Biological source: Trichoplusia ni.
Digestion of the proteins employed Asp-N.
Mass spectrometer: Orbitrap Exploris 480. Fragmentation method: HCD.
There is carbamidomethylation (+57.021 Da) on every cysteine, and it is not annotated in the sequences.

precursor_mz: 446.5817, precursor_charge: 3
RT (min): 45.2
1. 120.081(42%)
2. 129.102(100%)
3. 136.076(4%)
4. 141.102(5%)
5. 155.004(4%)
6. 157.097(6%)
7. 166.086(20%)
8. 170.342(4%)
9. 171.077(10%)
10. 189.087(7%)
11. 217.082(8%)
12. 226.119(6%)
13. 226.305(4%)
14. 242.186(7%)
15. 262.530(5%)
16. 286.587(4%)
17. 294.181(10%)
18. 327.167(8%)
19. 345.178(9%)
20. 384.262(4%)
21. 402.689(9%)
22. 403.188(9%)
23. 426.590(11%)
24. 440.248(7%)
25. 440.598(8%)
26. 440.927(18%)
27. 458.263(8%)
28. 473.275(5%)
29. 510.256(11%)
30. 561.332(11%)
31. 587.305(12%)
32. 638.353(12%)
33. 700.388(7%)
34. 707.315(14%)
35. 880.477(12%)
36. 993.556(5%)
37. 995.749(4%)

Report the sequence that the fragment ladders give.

The precursor sits at m/z 446.5817 with charge 3+, so the neutral mass is 1336.723 Da.

The y series is read from the C-terminus and starts from water plus a proton (19.018):
y1 166.086: +147.068 = F
y2 294.181: +128.095 = K
y4 510.256: +216.075 = perhaps D + T, or E + S (order unknown)
y5 638.353: +128.097 = K
y7 880.477: +242.124 = perhaps E + L/I, or K + N (order unknown)
y8 993.556: +113.079 = L/I
Subtract the last y ion from the whole peptide (MH+): 344.17 = a stretch of undetermined residues

b-ion ladder, read starting at the N-terminus, from a single proton (1.007):
b2 217.082: +216.075 = perhaps D + T, or E + S (order unknown)
b3 345.178: +128.096 = K
b4 458.263: +113.085 = L/I
b5 587.305: +129.042 = E
b6 700.388: +113.083 = L/I

That gives [216.075]KLELK[216.075]KF; these steps do not settle the rest. L stands for leucine or isoleucine, which have the same mass.

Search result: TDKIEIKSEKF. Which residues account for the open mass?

TD weighs 216.075, for the gap of 216.075.
SE weighs 216.075, for the gap of 216.075.
Its calculated mass is 1336.724 Da, and the precursor gives 1336.723.

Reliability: high
Fragment annotation: 120.08: Imm-F; 166.09: y1; 638.35: y5; 880.48: y7; 587.31: b5; 561.33: y9++; 510.26: y4; 294.18: y2; 345.18: b3; 327.17: b3-H2O; 217.08: b2; 458.26: b4; 440.25: b4-H2O; 242.19: int(KI); 700.39: b6; 189.09: a2; 993.56: y8; 473.28: int(KSEK)